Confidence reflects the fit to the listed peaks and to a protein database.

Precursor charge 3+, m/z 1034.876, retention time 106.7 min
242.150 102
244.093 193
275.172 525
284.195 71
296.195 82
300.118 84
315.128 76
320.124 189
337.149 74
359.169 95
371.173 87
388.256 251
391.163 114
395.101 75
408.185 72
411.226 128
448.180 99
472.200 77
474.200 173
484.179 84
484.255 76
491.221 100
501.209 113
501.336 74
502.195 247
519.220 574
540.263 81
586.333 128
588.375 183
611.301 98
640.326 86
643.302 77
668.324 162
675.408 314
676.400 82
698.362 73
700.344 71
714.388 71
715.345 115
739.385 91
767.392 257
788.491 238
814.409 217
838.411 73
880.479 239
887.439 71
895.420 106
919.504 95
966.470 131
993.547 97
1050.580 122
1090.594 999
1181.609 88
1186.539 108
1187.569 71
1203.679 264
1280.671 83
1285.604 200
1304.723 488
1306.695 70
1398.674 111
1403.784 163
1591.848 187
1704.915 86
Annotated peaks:
| m/z | ion |
|---|---|
| 275.172 | y3 +AGK |
| 388.256 | y4 +L |
| 501.336 | y5 +L |
| 588.375 | y6 +S |
| 675.408 | y7 +S |
| 788.491 | y8 +L |
| 1090.594 | y11 +GNM |
| 1203.679 | y12 +L |
| 1304.723 | y13 +T |
| 1403.784 | y14 +V |
| 1591.848 | y16 +GM |
| 1704.915 | y17 +L |
| 320.124 | b3 +GFD |
| 448.180 | b4 +Q |
| 519.220 | b5 +A |
| 715.345 | b7 +PV |
| 814.409 | b8 +V |
| 1186.539 | b12 |
| 1285.604 | b13 +V |
| 1398.674 | b14 +I |
| 501.209 | b5-H2O |
| 502.195 | b5-NH3 |
| 491.221 | a5 |
| 242.150 | int. LAG |
| 244.093 | int. DQ |
| 284.195 | int. ILG |
| 296.195 | int. PVV |
| 315.128 | int. DQA |
| 391.163 | int. FDQ |
| 411.226 | int. PVVD |
| 540.263 | int. PVVDE |
| 611.301 | int. PVVDEA |
Sequences that fit:
#1 GFDQAPVVDEAGVILGMVTLGNMLSSLLAGK | 0.99
Mods: none; Molecular formula: C137H228N34O43S2; Monoisotopic mass: 3101.6141 Da; Explained intensity: 68%; Backbone bonds with an ion: 19 of 30; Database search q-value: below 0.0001; Organism: Homo sapiens; Order not shown by the fragments: G1-D3, P6-V7, D9-G12, G16-M17, G21-M23, A29-K31

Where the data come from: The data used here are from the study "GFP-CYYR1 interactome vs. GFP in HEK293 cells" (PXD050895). Taxonomy: Homo sapiens. Experimental condition: strain: HEK293; material: cell lysate; extract: GFP-Trap affinity pull-down. Protease used: trypsin. Peptides were fragmented with HCD and the spectra were recorded on Q Exactive HF-X.